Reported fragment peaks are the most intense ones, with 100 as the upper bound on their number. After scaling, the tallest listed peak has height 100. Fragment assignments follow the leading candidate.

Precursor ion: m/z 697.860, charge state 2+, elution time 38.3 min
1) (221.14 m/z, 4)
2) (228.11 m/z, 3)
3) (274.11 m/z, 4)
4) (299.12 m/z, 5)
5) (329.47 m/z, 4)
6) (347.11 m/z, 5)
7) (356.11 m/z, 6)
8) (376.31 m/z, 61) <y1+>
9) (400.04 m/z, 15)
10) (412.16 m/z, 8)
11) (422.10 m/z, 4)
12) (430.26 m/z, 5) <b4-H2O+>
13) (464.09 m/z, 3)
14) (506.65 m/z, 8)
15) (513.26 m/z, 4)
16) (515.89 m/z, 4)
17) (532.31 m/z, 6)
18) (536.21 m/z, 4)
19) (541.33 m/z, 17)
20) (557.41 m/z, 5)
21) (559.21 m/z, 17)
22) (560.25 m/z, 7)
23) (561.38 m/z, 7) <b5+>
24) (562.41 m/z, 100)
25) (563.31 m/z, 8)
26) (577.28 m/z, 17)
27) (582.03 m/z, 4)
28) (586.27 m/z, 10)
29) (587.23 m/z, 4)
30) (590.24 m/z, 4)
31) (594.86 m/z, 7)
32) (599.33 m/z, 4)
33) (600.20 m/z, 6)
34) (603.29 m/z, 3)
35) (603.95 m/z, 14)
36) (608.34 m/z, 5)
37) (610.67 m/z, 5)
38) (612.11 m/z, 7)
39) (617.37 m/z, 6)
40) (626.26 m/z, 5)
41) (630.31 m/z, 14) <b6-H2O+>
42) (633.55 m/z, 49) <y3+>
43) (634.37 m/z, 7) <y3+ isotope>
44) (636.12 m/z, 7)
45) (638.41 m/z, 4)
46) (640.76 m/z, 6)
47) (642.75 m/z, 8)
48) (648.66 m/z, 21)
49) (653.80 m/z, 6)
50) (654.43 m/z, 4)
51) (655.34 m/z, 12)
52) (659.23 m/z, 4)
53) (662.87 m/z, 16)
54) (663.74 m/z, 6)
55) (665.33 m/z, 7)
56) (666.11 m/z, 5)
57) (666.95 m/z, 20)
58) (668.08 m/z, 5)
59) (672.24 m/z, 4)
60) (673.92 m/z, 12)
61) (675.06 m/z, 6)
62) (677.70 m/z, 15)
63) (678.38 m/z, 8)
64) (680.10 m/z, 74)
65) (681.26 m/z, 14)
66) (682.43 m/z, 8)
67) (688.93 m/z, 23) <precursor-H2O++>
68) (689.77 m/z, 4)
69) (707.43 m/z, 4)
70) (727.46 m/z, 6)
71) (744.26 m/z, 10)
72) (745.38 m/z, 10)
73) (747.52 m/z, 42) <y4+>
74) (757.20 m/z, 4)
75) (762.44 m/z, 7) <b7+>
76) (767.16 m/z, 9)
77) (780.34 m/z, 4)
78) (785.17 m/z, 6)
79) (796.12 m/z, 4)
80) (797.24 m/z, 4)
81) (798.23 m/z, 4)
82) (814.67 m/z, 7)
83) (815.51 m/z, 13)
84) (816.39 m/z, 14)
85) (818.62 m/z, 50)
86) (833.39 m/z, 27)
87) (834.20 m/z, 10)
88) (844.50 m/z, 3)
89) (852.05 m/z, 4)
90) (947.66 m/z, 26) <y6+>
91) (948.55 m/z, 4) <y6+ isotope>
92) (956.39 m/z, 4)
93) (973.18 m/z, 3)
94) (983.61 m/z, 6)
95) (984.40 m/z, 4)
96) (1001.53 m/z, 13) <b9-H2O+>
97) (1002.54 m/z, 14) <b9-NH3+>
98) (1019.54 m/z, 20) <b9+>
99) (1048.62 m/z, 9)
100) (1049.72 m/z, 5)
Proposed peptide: TMQSISNEQK(tmt), 98%
Molecular formula: C54[13C]4H100N15[15N]O21S
Share of listed intensity explained: 26%
Bond coverage: 5 of 9
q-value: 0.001
Source protein: 5-hydroxytryptamine receptor 2A (Htr2a, P35363)
Protein's organism: Mus musculus
Neutral mass: 1393.705 Da

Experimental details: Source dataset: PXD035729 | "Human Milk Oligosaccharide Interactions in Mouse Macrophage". Sample: Mus musculus. Sample details: strain: RAW 264.7; material: macrophage cells; extract: streptavidin enrichment of probe-crosslinked proteins. Proteins were proteolysed with trypsin. Ions fragmented via CID. MS2 resolution: low (0.5 m/z tolerance).